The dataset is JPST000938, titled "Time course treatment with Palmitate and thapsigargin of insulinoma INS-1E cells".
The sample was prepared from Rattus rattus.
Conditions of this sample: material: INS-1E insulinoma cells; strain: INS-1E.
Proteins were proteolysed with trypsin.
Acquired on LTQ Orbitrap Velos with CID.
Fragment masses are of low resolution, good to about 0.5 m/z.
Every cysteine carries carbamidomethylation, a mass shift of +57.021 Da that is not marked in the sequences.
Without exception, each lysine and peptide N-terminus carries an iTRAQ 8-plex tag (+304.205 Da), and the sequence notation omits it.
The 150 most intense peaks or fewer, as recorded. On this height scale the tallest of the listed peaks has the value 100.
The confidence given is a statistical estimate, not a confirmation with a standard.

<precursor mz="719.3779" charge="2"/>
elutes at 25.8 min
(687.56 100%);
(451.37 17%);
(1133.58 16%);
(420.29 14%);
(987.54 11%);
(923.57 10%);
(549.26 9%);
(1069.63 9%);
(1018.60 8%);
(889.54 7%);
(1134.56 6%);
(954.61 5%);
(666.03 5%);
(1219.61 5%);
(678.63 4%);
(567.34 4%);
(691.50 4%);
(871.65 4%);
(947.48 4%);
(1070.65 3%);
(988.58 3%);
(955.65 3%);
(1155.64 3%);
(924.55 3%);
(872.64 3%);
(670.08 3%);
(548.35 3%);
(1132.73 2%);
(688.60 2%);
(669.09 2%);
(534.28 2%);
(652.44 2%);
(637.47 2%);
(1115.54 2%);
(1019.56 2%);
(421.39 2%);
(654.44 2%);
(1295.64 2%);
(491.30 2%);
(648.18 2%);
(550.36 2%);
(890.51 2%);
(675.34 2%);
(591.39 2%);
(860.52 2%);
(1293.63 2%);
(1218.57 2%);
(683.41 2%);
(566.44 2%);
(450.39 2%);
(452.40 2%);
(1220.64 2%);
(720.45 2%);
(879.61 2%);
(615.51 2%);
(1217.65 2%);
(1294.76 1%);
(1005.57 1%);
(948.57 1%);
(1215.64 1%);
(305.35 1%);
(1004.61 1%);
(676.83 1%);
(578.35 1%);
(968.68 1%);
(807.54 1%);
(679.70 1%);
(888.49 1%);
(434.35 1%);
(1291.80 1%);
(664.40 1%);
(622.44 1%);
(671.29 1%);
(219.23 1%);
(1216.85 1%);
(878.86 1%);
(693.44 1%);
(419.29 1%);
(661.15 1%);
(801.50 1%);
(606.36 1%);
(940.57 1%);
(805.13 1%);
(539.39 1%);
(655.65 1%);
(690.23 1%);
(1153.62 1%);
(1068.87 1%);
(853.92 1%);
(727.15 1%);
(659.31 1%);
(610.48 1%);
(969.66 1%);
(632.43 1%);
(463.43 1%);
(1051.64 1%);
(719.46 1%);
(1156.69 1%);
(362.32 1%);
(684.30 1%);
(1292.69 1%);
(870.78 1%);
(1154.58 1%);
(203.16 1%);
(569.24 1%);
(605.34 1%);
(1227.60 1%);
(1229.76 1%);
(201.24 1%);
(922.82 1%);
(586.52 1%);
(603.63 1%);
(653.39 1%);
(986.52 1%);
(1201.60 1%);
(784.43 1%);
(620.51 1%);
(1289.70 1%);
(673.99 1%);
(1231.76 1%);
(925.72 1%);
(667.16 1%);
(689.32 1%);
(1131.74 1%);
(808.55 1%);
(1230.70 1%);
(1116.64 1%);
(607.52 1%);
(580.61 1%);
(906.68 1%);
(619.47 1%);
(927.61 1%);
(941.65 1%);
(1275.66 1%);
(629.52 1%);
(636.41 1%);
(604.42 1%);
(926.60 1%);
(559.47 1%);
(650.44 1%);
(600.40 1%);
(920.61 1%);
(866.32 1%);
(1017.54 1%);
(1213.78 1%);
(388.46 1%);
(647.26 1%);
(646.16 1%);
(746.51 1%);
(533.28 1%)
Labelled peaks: 420.29 b1, 421.39 b1 13C, 451.37 y1, 452.40 y1 13C, 548.35 y2-H2O, 549.26 b2-H2O or y2-NH3, 567.34 b2, 637.47 y3, 654.44 b3, 871.65 y5, 872.64 y5 13C, 987.54 b6, 988.58 b6 13C, 1018.60 y6, 1019.56 y6 13C
First choice: DFSM(+15.99)ADK
Certainty: secure, 99%
Modifications: oxidation on M4
Formula: C48[13C]14H100N14[15N]2O20S
Calculated mass: 1436.7431 Da
Precursor error: -1.3 ppm
Matched intensity: 20%
Protein: Coatomer subunit beta' (Copb2, O35142)
Location: 602-608
Residues the ladder does not order: A5-D6